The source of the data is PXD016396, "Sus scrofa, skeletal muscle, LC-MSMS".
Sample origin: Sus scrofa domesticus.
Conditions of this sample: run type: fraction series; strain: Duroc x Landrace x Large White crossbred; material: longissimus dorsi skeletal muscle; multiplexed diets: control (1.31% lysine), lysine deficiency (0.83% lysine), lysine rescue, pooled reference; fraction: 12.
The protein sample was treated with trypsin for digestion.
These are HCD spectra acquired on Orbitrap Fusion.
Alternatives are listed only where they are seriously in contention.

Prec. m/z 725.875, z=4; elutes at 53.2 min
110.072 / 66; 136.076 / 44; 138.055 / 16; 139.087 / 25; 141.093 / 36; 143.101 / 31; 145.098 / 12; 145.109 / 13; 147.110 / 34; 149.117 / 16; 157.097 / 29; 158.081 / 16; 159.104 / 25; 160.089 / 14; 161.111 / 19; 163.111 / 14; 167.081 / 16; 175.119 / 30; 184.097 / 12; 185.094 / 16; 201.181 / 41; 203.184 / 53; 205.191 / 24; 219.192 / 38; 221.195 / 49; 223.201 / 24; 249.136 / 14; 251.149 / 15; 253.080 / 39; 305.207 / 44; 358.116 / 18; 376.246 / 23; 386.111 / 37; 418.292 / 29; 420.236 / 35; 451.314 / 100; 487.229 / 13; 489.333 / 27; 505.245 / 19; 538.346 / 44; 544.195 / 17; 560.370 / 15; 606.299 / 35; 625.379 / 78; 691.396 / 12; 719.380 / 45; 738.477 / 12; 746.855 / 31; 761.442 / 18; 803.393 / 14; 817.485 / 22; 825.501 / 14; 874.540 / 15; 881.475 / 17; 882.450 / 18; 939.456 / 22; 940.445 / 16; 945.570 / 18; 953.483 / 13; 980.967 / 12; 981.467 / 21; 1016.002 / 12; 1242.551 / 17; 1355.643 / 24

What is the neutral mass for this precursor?
The expression (m/z − 1.00728) × 4 evaluates to 2899.471 Da.

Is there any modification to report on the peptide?
Yes. The peptide carries the following: an iTRAQ 8-plex tag on the N-terminus, carbamidomethylation on C7 and an iTRAQ 8-plex tag on K21.

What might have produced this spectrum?
(+304.21)-DEGIYAC(+57.02)ELHLSGQTPSISSK(+304.21) (confidence 99%)

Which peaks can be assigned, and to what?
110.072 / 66 immonium H; 136.076 / 44 immonium Y; 138.055 / 16 ?; 139.087 / 25 ?; 141.093 / 36 ?; 143.101 / 31 ?; 145.098 / 12 ?; 145.109 / 13 ?; 147.110 / 34 ?; 149.117 / 16 ?; 157.097 / 29 ?; 158.081 / 16 ?; 159.104 / 25 ?; 160.089 / 14 ?; 161.111 / 19 ?; 163.111 / 14 ?; 167.081 / 16 ?; 175.119 / 30 ?; 184.097 / 12 ?; 185.094 / 16 ?; 201.181 / 41 ?; 203.184 / 53 ?; 205.191 / 24 ?; 219.192 / 38 ?; 221.195 / 49 ?; 223.201 / 24 ?; 249.136 / 14 ?; 251.149 / 15 ?; 253.080 / 39 ?; 305.207 / 44 ?; 358.116 / 18 ?; 376.246 / 23 ?; 386.111 / 37 ?; 418.292 / 29 ?; 420.236 / 35 b1; 451.314 / 100 y1; 487.229 / 13 ?; 489.333 / 27 ?; 505.245 / 19 ?; 538.346 / 44 y2; 544.195 / 17 ?; 560.370 / 15 ?; 606.299 / 35 b3; 625.379 / 78 y3; 691.396 / 12 ?; 719.380 / 45 b4; 738.477 / 12 y4; 746.855 / 31 b10^2; 761.442 / 18 ?; 803.393 / 14 b11^2; 817.485 / 22 ?; 825.501 / 14 y5; 874.540 / 15 ?; 881.475 / 17 ?; 882.450 / 18 b5; 939.456 / 22 b14^2; 940.445 / 16 ?; 945.570 / 18 ?; 953.483 / 13 b6; 980.967 / 12 b15-18^2; 981.467 / 21 b15-17^2; 1016.002 / 12 ?; 1242.551 / 17 b8; 1355.643 / 24 b9

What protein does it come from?
Thy-1 membrane glycoprotein (THY1, A0A287B2P9), residues 98 to 118; number of other genes with the same peptide: 3.